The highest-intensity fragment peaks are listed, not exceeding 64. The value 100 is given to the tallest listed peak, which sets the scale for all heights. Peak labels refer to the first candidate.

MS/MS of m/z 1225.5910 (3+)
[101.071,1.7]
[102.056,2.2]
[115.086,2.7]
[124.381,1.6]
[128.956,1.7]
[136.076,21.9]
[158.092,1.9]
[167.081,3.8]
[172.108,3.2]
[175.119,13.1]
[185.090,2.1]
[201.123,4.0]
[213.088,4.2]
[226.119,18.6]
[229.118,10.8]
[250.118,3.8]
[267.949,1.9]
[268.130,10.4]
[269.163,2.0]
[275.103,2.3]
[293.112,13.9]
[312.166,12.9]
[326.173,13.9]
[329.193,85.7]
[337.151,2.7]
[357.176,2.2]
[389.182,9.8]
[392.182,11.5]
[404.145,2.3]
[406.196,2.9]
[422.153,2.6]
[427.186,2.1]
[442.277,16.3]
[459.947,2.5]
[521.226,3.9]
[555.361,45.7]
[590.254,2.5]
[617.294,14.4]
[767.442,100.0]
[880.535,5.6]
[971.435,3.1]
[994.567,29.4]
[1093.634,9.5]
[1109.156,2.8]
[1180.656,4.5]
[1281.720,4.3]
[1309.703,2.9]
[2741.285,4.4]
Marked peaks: {"175.119": "y1 +R", "329.193": "y3 +PG", "442.277": "y4 +L", "555.361": "y5 +L", "767.442": "y7 +PD", "994.567": "y9 +NI", "1093.634": "y10 +V", "1281.720": "y12 +TS", "158.092": "y1-NH3", "312.166": "y3-NH3", "167.081": "internal PS-H2O", "185.090": "internal PS", "201.123": "internal LS", "213.088": "internal PD", "226.119": "internal PQ", "229.118": "internal LD", "275.103": "internal EY-H2O", "293.112": "internal EY", "326.173": "internal DLP", "357.176": "internal PSTA", "389.182": "internal PQY", "392.182": "internal YLD", "404.145": "internal EYE-H2O", "406.196": "internal YEL", "422.153": "internal EYE", "617.294": "internal PQYLD", "101.071": "Q immonium", "102.056": "E immonium", "136.076": "Y immonium"}
Likeliest peptide: [+28.0313]-VEYELSEEGDEPQYLDLPSTATSVNIPDLLPGR [40%]
Precursor neutral mass: 3673.751 Da

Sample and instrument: For digestion, trypsin was used. For these measurements the instrument was Q Exactive HF.